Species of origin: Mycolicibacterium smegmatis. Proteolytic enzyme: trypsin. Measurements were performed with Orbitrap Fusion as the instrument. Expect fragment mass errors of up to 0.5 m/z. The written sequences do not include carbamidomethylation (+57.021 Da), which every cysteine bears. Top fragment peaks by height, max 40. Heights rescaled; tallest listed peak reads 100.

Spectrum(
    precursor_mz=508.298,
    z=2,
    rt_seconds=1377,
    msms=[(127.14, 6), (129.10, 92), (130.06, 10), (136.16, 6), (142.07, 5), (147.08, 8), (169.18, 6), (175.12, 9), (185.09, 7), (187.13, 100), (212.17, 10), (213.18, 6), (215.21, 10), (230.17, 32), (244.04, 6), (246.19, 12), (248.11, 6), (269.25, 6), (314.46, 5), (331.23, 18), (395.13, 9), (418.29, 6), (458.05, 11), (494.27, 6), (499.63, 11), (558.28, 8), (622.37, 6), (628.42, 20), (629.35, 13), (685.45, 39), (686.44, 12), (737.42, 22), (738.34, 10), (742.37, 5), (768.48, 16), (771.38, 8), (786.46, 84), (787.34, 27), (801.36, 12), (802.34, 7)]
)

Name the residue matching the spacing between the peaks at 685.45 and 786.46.
That is a gap of 101.01, so it matches threonine (T) (residue mass 101.05).

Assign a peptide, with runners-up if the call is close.
#1 TKTGPLSGVR (0.99)

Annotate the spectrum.
y1 at 175.12; b2-H2O at 212.17; b2 at 230.17; b3 or y3 at 331.23; y4 at 418.29; y9++ at 458.05; prec-H2O++ at 499.63; y6 at 628.42; y7 at 685.45; y7 M+1 at 686.44; b8 at 742.37; y8-H2O at 768.48; y8 at 786.46; y8 M+1 at 787.34

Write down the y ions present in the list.
y1, y4, y6, y7, y8 and y9.

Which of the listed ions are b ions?
b2 and b8.

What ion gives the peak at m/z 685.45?
m/z 685.45, ion y7, the last 7 residues (GPLSGVR), charge 1+.